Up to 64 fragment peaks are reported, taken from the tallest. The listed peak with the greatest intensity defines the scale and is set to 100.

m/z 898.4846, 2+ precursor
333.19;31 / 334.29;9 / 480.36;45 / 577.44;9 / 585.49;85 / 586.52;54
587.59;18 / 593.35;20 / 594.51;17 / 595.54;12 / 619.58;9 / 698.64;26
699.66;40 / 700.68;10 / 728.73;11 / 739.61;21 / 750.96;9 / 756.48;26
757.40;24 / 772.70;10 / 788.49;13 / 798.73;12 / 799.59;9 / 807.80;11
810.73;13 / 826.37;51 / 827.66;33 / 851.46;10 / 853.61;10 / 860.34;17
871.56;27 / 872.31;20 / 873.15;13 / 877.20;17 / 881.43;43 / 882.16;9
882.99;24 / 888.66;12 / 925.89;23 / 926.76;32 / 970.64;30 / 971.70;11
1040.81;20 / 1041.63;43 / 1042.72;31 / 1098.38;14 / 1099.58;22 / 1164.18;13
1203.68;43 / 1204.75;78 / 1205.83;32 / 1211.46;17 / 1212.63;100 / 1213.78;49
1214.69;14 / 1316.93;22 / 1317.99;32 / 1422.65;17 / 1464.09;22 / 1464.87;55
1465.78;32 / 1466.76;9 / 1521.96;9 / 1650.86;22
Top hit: (+57.02)-FQFLYDVQLPIVEK (fair)
Neutral mass: 1794.955 Da
Interpreted peaks: {"585.49": "y5", "698.64": "y6 +L", "826.37": "y7 +Q", "925.89": "y8 +V", "1040.81": "y9 +D", "1203.68": "y10 +Y", "1316.93": "y11 +L", "1464.09": "y12 +F", "333.19": "b2 +(+57.02)-FQ", "480.36": "b3 +F", "593.35": "b4 +L", "756.48": "b5 +Y", "871.56": "b6 +D", "970.64": "b7 +V", "739.61": "b5-NH3", "853.61": "b6-H2O", "971.70": "b7 13C"}

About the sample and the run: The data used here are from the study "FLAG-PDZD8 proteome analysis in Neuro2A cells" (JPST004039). Sample: Mus musculus. Recorded for this sample: strain: Neuro2A; material: cells; extract: anti-FLAG immunoprecipitate. The proteins underwent trypsin digestion. Spectra were acquired on LTQ Orbitrap. Fragment tolerance: 0.5 m/z.